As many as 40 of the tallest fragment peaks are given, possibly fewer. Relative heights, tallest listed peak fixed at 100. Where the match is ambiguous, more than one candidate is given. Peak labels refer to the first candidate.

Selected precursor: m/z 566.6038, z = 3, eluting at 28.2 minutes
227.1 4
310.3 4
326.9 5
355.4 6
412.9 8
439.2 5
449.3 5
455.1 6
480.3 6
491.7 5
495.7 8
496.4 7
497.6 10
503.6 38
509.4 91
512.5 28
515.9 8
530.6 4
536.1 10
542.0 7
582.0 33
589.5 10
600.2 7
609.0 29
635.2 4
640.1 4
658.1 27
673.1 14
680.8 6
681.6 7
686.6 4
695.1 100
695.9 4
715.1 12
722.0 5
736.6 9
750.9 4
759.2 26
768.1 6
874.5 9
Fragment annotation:
y(2)	310.3
b(6)^2	412.9
y(3)	439.2
y(13)^3	509.4
y(9)^2	515.9
y(4)	536.1
b(10)^2	582.0
y(10)^2	589.5
y(11)^2	658.1
b(12)^2	695.1
y(12)^2	715.1
b(13)^2	759.2
y(8)	874.5
Candidate: (+57.02)-DPNHFRPAGLPEKY
Estimated confidence: possible, 50%
Other contenders: D(+57.02)PNHFRPAGLPEKY (unlikely, 10%); DPNH(+57.02)FRPAGLPEKY (unlikely, 5%)
Neutral mass: 1696.790 Da

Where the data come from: Species: Homo sapiens. Experimental condition: material: cerebrospinal fluid; clinical group: pneumococcal meningitis; time: hospital admission, before antibiotics. enzyme=trypsin. Acquired on LTQ Orbitrap with CID. MS2 resolution: low (0.5 m/z tolerance).